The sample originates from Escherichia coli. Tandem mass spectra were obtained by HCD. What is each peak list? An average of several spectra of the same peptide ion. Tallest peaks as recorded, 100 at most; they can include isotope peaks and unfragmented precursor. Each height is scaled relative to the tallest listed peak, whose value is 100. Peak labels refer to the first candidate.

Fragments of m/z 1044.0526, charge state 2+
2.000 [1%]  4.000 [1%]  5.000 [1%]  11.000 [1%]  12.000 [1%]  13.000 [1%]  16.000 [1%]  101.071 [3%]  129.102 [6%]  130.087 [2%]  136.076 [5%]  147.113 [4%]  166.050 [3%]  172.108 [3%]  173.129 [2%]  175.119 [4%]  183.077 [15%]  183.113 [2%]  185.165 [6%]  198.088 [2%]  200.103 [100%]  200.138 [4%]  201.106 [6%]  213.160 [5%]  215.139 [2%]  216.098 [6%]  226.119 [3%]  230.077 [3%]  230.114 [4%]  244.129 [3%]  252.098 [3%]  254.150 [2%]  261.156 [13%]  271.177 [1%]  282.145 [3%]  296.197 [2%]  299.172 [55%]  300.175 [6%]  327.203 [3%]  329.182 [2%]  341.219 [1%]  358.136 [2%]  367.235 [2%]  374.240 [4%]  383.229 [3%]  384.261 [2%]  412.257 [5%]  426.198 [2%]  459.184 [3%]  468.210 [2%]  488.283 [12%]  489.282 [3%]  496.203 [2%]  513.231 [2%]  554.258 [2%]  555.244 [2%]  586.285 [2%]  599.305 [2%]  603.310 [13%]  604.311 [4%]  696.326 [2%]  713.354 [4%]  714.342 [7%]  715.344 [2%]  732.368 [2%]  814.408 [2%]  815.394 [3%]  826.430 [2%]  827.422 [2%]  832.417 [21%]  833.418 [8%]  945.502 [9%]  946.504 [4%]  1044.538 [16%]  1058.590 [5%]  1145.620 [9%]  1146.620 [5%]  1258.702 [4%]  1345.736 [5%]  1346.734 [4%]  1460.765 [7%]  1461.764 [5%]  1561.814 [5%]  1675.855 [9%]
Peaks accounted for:
147.113	y1
261.156	y2
374.240	y3
488.283	y4
603.310	y5
832.417	y7
945.502	y8
1058.590	y9
1145.620	y10
1258.702	y11
1345.736	y12
1460.765	y13
1561.814	y14
1675.855	y15
200.103	b2
299.172	b3
412.257	b4
129.102	y1-18
130.087	y1-17
244.129	y2-17
586.285	y5-17
714.342	y6-17
814.408	y7-18
815.394	y7-17
183.077	b2-17
282.145	b3-17
172.108	a2
271.177	a3
384.261	a4
185.165	internal VI-28
198.088	internal NT-18
213.160	internal VI
215.139	internal IT
216.098	internal NT
230.077	internal N[Deamidated]N
230.114	internal TQ
327.203	internal VIN
329.182	internal INT
341.219	internal QVI
358.136	internal QN[Deamidated]N
459.184	internal TQN[Deamidated]N
101.071	Q immonium
201.106	b2 isotope
300.175	b3 isotope
489.282	y4 isotope
604.311	y5 isotope
715.344	y6-17 isotope
833.418	y7 isotope
946.504	y8 isotope
1146.620	y10 isotope
1346.734	y12 isotope
1461.764	y13 isotope
Hits:
1. AQVINTN[Deamidated]SLSLITQN[Deamidated]NINK	0.90
2. AQVINTN[Deamidated]SLSLITQNN[Deamidated]INK	0.05
Same sequence; the site is what is uncertain.
PTMs: deamidation on N7 and deamidation on N15; Calculated monoisotopic mass: 2086.0906 Da; Cleavages seen: 16 of 18; Source protein: Flagellin (fliC, P04949); Residues: 2-20; Organism: Escherichia coli